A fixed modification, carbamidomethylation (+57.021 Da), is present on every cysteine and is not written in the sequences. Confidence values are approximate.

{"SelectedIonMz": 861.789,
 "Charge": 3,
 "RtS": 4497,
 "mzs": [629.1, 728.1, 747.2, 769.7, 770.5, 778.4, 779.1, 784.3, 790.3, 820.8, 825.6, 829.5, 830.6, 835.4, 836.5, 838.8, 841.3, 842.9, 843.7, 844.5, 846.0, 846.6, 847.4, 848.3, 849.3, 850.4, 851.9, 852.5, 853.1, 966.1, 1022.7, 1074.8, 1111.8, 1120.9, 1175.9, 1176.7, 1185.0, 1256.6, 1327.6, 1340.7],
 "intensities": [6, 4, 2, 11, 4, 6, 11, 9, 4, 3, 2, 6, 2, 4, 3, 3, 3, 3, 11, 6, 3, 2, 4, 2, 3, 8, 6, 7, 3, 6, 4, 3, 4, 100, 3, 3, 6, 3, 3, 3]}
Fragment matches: 829.5 y9+, 966.1 y20++, 1022.7 y21++ +L, 1120.9 y23++ +PV, 784.3 y17++ or y24-H2O+++, 843.7 y18-H2O++ or y18-NH3++, 830.6 y9+ 13C
Ranking: {"NTQPVLNLHPAAAPTNDAGLAVVDGK": 0.90}
Intensity explained: 50% | Protein match: Uncharacterized protein YLR177W (YLR177W, Q06251) | Position in protein: 234-259 | Observed mass: 2582.345 Da | Residues the ladder does not order: N1-Q3, P4-V5, N7-D17, A18-K26

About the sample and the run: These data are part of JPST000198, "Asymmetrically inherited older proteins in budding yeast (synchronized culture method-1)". This sample is of Saccharomyces cerevisiae origin. The study looks for older proteins that are asymmetrically kept by budding yeast mother cells during division. Cells were synchronized in G1 with alpha-factor mating pheromone, then grown through one cycle while newly made proteins were labelled with a stable isotope amino acid. Mother and daughter cells were then separated and analysed in three datasets, each split into fractions. The sample: material: daughter cells; treatment: alpha-factor synchronization; time: one cell cycle after G1 release; fraction: fraction 8. The peptides result from digestion with trypsin. The instrument used was LTQ Orbitrap. MS2 resolution: low (0.5 m/z tolerance).